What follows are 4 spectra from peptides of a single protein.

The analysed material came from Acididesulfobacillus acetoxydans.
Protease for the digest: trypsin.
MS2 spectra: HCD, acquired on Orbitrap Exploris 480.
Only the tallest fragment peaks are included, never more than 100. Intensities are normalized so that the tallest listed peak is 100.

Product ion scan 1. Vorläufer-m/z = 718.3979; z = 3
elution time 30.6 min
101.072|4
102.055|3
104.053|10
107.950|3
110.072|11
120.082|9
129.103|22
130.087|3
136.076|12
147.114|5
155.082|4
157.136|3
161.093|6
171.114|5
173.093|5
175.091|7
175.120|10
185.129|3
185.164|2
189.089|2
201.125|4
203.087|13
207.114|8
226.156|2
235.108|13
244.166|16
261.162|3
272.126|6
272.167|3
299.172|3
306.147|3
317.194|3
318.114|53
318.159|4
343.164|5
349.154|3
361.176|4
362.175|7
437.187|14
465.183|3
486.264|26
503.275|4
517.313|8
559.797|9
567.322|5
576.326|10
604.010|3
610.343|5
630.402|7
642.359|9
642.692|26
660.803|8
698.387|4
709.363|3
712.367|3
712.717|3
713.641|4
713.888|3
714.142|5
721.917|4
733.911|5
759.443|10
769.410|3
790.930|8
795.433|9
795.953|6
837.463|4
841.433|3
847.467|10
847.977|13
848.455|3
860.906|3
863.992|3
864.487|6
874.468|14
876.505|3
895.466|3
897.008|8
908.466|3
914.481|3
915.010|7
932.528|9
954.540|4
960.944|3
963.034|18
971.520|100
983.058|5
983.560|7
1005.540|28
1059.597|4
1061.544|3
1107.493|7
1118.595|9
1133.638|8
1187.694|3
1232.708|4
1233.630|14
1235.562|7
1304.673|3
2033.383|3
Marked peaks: 1005.540 [y9], 136.076 [imm(Y)], 847.467 [y15^2+], 175.120 [y1], 932.528 [b18^2+], 897.008 [y16^2+], 1133.638 [y10], 790.930 [y14^2+], 983.560 [y18^2+ iso1], 272.126 [b3-H2O], 161.093 [a2], 343.164 [b4-H2O], 733.911 [y13^2+], 983.058 [y18^2+], 567.322 [y10^2+], 1232.708 [y11], 698.387 [y12^2+], 361.176 [b4], 318.159 [y5-H2O^2+], 503.275 [y9^2+], 712.717 [precursor-NH3^3+], 189.089 [b2]
Peptide candidates:
1) TSTAVLNAYVKPIAASYIDR (99%)
Probable co-eluting peptide: MADFPDEISLAAR/2 at m/z 718.35, with 203.087 [b2], 317.194 [y3], 318.114 [b3], 465.183 [b4], 517.313 [y5], 759.443 [y7], 874.468 [y8], 971.520 [y9], 1118.595 [y10]

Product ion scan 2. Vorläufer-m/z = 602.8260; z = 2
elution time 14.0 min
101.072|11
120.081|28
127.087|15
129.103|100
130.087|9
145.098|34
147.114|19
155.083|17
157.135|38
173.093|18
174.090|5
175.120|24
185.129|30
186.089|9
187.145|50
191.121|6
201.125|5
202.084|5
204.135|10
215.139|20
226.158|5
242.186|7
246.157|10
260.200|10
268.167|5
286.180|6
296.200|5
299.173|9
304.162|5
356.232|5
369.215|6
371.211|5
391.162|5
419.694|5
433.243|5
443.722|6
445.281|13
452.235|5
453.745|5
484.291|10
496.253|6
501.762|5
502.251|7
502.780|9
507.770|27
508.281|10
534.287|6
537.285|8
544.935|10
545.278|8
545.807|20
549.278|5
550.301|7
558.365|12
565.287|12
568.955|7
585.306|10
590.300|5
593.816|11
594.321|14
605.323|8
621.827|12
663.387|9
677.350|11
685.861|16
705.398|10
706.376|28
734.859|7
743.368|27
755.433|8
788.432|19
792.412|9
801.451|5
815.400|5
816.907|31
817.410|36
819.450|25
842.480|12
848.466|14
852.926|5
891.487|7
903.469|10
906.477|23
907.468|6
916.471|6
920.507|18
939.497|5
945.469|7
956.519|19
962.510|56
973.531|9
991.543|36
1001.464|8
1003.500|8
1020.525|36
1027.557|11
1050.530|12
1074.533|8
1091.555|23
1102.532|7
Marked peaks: 129.103 [y1-H2O], 157.135 [a2], 1020.525 [y9], 185.129 [b2], 819.450 [y7], 906.477 [y8], 1091.555 [y10], 147.114 [y1], 956.519 [y9-CH4SO], 594.321 [precursor-NH3^2+], 445.281 [y4], 842.480 [y8-CH4SO], 558.365 [y5], 593.816 [precursor-H2O^2+], 1027.557 [y10-CH4SO], 705.398 [y6], 260.200 [y2], 299.173 [b3], 130.087 [y1-NH3], 1074.533 [y10-NH3], 537.285 [y10-H2O^2+], 1003.500 [y9-NH3], 502.251 [y9-NH3^2+], 453.745 [y8^2+], 501.762 [y9-H2O^2+]
Peptide candidates:
1) IANSNM(ox)LNALK (99%)
Probable co-eluting peptide: IKNGQLFVER/2 at m/z 602.35, with 175.120 [y1], 242.186 [b2], 304.162 [y2], 356.232 [b3], 550.301 [y4], 663.387 [y5], 848.466 [y7], 962.510 [y8]

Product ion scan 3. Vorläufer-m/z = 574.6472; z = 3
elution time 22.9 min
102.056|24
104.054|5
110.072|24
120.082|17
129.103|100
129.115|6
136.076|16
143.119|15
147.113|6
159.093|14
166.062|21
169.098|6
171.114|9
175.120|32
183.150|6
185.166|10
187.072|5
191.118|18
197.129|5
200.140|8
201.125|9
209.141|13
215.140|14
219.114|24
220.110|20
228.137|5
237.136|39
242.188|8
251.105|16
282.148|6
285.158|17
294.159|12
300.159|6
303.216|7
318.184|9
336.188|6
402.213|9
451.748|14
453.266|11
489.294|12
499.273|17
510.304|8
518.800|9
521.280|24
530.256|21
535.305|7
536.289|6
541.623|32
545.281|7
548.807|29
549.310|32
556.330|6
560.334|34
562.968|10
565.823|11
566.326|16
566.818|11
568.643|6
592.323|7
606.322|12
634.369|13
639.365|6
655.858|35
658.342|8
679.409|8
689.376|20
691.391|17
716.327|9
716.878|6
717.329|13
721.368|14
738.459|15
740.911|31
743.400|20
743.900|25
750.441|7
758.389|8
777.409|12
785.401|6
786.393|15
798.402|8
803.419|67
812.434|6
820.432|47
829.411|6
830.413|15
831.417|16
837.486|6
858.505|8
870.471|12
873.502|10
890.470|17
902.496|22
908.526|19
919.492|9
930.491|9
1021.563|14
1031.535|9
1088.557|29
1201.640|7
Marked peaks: 803.419 [y6], 820.432 [b8], 237.136 [b2], 560.334 [y4], 541.623 [y14^3+], 175.120 [y1], 1088.557 [y9], 743.900 [y13^2+ iso1], 110.072 [imm(H)], 521.280 [b5], 102.056 [imm(E)], 902.496 [y7], 743.400 [y13^2+], 689.376 [y5], 285.158 [internal-GIN], 691.391 [b7], 786.393 [y6-NH3], 451.748 [y7^2+], 159.093 [imm(W)], 209.141 [a2], 634.369 [b6], 294.159 [b3], 489.294 [y3], 1031.535 [y8], 402.213 [y6^2+], 919.492 [b9], 658.342 [y11^2+], 592.323 [y10-H2O^2+], 1201.640 [y10], 303.216 [y2], 129.115 [imm(R)], 568.643 [precursor-H2O^3+], 282.148 [internal-LGE-H2O], 336.188 [y5-H2O^2+], 785.401 [y6-H2O], 300.159 [internal-LGE]
Peptide candidates:
1) VHGINLGEVNEAWKR (99%)
Probable co-eluting peptide: AFVLADPEER/2 at m/z 573.80, with 219.114 [b2], 318.184 [b3], 530.256 [y4], 716.327 [y6], 829.411 [y7]

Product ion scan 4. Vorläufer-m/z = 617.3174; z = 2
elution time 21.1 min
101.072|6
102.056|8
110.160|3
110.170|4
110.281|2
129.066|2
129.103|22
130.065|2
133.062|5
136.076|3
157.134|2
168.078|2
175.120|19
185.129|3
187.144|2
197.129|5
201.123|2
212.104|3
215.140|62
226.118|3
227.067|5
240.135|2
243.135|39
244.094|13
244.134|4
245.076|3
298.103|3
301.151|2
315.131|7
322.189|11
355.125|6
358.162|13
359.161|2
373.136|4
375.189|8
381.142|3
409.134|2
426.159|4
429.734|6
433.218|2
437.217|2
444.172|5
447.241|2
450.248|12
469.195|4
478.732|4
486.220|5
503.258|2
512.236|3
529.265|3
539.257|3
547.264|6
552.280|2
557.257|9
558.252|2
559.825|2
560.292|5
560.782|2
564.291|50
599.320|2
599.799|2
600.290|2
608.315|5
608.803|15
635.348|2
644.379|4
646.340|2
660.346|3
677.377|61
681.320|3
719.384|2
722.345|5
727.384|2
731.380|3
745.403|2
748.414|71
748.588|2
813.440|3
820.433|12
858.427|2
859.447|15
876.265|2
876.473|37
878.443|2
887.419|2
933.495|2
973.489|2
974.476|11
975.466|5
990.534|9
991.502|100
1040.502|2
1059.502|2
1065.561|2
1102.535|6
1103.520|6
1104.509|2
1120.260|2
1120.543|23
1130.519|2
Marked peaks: 991.502 [y8], 748.414 [y6], 215.140 [a2], 677.377 [y5], 564.291 [y4], 243.135 [b2], 876.473 [y7], 1120.543 [y9], 175.120 [y1], 859.447 [y7-NH3], 608.803 [precursor-NH3^2+], 244.094 [internal-DQ], 358.162 [b3], 450.248 [y3], 974.476 [y8-NH3], 322.189 [y2], 557.257 [b5], 102.056 [imm(E)], 315.131 [internal-DQA], 1102.535 [y9-H2O], 355.125 [internal-EDQ-H2O], 547.264 [y4-NH3], 101.072 [imm(Q)], 1103.520 [y9-NH3], 227.067 [internal-ED-H2O], 608.315 [precursor-H2O^2+], 444.172 [internal-EDQA], 486.220 [b4], 373.136 [internal-EDQ], 469.195 [b4-NH3], 731.380 [y6-NH3], 660.346 [y5-NH3], 185.129 [internal-AL], 245.076 [internal-ED], 529.265 [a5], 973.489 [y8-H2O], 157.134 [internal-AL-CO], 433.218 [y3-NH3]
Peptide candidates:
1) LEDQALNQFR (99%)
Probable co-eluting peptide: DKGIGQVVFDR/2 at m/z 617.33, with 301.151 [b3], 437.217 [y3], 599.320 [b6], 820.433 [y7], 990.534 [y9]

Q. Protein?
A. Hydantoin utilization protein A (DEACI_1481, A0A8S0W2N5).

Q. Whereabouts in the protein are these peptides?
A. TSTAVLNAYVKPIAASYIDR (197-216), IANSNMLNALK (416-426), VHGINLGEVNEAWKR (495-509), LEDQALNQFR (510-519).

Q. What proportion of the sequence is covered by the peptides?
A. They cover 8% of the protein, 56 of its 680 residues.